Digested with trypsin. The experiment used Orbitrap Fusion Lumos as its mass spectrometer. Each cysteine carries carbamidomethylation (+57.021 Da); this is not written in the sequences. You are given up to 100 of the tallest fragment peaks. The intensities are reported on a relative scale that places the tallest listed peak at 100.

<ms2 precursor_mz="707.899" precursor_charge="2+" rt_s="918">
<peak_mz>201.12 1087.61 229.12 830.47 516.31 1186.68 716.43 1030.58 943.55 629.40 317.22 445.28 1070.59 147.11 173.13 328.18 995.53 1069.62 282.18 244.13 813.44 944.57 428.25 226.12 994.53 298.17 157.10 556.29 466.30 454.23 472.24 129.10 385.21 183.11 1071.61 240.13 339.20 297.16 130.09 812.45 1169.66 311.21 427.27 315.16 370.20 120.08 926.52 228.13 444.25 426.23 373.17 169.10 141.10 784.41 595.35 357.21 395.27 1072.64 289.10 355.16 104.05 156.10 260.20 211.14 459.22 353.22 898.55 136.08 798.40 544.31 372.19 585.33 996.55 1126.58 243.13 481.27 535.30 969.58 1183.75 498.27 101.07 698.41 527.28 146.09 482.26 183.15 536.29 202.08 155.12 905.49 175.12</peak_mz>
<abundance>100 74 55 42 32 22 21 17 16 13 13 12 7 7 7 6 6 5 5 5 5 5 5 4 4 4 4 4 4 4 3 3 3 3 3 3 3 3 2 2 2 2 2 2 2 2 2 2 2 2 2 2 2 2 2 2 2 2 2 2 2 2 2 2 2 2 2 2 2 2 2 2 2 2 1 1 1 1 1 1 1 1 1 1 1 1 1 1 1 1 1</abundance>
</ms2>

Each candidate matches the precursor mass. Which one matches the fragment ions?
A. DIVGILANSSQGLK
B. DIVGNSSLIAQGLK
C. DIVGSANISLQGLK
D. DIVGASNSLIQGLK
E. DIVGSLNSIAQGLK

(E)
Per candidate, the matched b and y ions number 11 for A, 13 for B, 13 for C, 11 for D and 17 for E.

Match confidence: very strong, 99%
Peak annotations: 147.11 = y1 +K, 260.20 = y2 +L, 317.22 = y3 +G, 445.28 = y4 +Q, 516.31 = y5 +A, 629.40 = y6 +I, 716.43 = y7 +S, 830.47 = y8 +N, 943.55 = y9 +L, 1030.58 = y10 +S, 1087.61 = y11 +G, 544.31 = y11++, 1186.68 = y12 +V, 229.12 = b2 +DI, 328.18 = b3 +V, 385.21 = b4 +G, 472.24 = b5 +S, 129.10 = y1-H2O, 130.09 = y1-NH3, 427.27 = y4-H2O, 428.25 = y4-NH3, 698.41 = y7-H2O, 812.45 = y8-H2O, 813.44 = y8-NH3, 926.52 = y9-NH3, 1070.59 = y11-NH3, 535.30 = y11-H2O++, 1169.66 = y12-NH3, 454.23 = b5-H2O, 201.12 = a2, 357.21 = a4, 444.25 = a5, 157.10 = int VG, 202.08 = int NS, 226.12 = int VGS-H2O, 228.13 = int LN, 244.13 = int VGS, 297.16 = int SLN-H2O, 315.16 = int SLN, 372.19 = int GSLN, 101.07 = imm(Q)